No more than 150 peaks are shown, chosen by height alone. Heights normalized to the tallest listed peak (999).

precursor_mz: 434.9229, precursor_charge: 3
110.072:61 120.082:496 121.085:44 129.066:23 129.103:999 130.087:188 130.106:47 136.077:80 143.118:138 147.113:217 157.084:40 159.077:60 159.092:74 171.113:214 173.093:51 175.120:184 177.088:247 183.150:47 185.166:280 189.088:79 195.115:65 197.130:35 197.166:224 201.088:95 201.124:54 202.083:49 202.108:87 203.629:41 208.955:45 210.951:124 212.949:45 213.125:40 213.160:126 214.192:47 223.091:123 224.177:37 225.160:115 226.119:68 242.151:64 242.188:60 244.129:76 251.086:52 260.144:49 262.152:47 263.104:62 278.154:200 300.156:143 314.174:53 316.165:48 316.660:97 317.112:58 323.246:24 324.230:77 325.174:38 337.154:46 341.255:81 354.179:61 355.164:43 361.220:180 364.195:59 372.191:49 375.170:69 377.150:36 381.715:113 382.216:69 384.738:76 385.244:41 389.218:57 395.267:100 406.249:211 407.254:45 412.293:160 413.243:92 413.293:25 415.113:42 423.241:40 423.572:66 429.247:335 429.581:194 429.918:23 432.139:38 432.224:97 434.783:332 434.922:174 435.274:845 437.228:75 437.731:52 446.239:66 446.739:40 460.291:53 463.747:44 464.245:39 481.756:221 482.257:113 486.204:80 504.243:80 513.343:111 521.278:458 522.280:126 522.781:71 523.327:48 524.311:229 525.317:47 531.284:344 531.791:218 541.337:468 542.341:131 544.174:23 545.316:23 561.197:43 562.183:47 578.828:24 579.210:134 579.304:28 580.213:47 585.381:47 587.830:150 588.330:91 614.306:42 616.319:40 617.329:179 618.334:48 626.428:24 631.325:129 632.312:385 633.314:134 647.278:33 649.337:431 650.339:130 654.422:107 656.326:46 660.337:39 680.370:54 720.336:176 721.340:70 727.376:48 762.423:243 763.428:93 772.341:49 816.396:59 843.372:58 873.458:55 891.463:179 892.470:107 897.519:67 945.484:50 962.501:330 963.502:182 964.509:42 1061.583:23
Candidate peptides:
#1 KIVAELQDKMK (high, 99%)
PTMs: none | Molecular formula: C57H103N15O17S | Precursor mass error: +7.0 ppm | Intensity explained: 63% | Taxon: Homo sapiens | Observed mass: 1301.747 Da
Matched peaks:
y1-H2O 129.103
y1-NH3 130.087
y1-H2O isotope 130.106
VA-CO internal 143.118
y1 147.113
VA internal 171.113
AE-CO internal 173.093
IV-CO internal 185.166
y3-NH3++ 195.115
AE internal 201.088
y3++ 203.629
IV internal 213.160
a2 214.192
b2-H2O 224.177
b2-NH3 225.160
LQ internal 242.151
b2 242.188
DK internal 244.129
y2-H2O 260.144
y2 278.154
VAE internal 300.156
AEL internal 314.174
y5-H2O++ 316.165
y5-NH3++ 316.660
b3-H2O 323.246
b3-NH3 324.230
y5++ 325.174
b3 341.255
QDK internal 372.191
DKM internal 375.170
y6++ 381.715
y6++ isotope 382.216
b4-NH3 395.267
y3 406.249
y3 isotope 407.254
b4 412.293
IVAE internal 413.243
b4 isotope 413.293
p-NH3+++ 429.247
p-NH3+++ isotope 429.581
p-NH3+++ 2nd isotope 429.918
p+++ 434.922
y7-H2O++ 437.228
y7-H2O++ isotope 437.731
y7++ 446.239
y7++ isotope 446.739
y8++ 481.756
y8++ isotope 482.257
a5 513.343
y4 521.278
y4 isotope 522.280
b5-H2O 523.327
b5-NH3 524.311
b5-NH3 isotope 525.317
y9++ 531.284
y9++ isotope 531.791
b5 541.337
b5 isotope 542.341
b10++ 578.828
y10++ 587.830
y10++ isotope 588.330
a6 626.428
y5-H2O 631.325
y5-NH3 632.312
y5-NH3 isotope 633.314
y5 649.337
y5 isotope 650.339
b6 654.422
y6 762.423
y6 isotope 763.428
y7-H2O 873.458
y7 891.463
y7 isotope 892.470
y8-NH3 945.484
y8 962.501
y8 isotope 963.502
y8 2nd isotope 964.509
y9 1061.583

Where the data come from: Organism: Homo sapiens. Peptides were generated by digestion with trypsin. Fragmentation technique: HCD.